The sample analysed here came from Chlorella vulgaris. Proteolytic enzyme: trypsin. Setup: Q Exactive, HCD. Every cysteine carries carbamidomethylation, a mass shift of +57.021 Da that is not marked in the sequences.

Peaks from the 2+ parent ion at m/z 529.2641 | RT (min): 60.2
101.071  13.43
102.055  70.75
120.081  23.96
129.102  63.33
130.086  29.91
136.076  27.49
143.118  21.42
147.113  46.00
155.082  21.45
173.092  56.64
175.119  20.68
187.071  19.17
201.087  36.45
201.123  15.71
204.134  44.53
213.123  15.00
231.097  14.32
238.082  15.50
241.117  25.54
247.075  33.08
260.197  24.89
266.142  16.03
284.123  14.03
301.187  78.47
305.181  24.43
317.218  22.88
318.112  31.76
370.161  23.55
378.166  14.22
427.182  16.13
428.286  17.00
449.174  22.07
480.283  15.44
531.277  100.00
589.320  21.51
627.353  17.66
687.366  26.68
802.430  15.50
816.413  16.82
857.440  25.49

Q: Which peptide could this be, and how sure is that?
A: AETEFYLGK - 0.99

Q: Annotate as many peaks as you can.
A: y1 at 147.113; y2 at 204.134; y3 at 317.218; y4 at 480.283; y5 at 627.353; y7 at 857.440; b2 at 201.087; y1-H2O at 129.102; y1-NH3 at 130.086; b3-H2O at 284.123; a2 at 173.092; int(TEF) at 378.166; Imm-E at 102.055; Imm-F at 120.081; Imm-Y at 136.076